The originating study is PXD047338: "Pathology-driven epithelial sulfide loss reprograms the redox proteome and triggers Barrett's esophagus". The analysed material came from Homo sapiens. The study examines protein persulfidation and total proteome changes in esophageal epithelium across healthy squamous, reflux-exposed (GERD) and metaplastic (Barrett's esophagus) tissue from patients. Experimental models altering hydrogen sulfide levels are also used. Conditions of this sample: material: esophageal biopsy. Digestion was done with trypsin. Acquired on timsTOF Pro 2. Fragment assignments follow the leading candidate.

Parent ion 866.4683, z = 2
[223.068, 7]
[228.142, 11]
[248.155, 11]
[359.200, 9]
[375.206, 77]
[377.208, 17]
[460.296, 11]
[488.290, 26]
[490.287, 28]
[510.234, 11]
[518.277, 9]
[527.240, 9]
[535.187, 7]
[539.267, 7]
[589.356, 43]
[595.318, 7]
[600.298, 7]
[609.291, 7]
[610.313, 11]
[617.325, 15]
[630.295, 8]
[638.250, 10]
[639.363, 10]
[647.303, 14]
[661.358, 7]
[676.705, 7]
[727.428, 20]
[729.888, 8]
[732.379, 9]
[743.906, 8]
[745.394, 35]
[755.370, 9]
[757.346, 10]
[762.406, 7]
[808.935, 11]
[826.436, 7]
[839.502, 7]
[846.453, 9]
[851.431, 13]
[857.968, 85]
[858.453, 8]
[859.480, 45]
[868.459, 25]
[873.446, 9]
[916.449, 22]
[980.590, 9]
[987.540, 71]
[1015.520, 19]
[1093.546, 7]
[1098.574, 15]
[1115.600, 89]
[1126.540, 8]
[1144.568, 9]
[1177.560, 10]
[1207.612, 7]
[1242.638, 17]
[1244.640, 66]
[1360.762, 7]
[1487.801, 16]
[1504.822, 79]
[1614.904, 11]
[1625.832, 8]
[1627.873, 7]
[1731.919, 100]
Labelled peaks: 377.21 -> y3 +ETK, 490.29 -> y4 +L, 589.36 -> y5 +V, 859.48 -> y7 +NK(+27.99), 987.54 -> y8 +Q, 1115.60 -> y9 +Q, 1244.64 -> y10 +E, 1504.82 -> y12 +FL, 375.21 -> b3 +VQF, 488.29 -> b4 +L, 617.33 -> b5 +E, 745.39 -> b6 +Q, 873.45 -> b7 +Q, 1242.64 -> b10 +NK(+27.99)V, 727.43 -> y6-H2O, 1098.57 -> y9-NH3, 1487.80 -> y12-NH3, 743.91 -> y12-H2O^2, 600.30 -> b5-NH3, 1126.54 -> b9-NH3, 857.97 -> prec-NH3^2, 1731.92 -> prec
Assignment: VQFLEQQNK(+27.99)VLETK
Est. probability: 90%
Mass error: +1.0 ppm
Matched intensity: 68%
Bond coverage: 9 of 13
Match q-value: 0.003
Protein: Keratin, type II cytoskeletal 4 (KRT4, P19013)
Protein's organism: Homo sapiens
Observed mass: 1730.922 Da
Order taken from the database: V1-Q2, N8-K9, E12-K14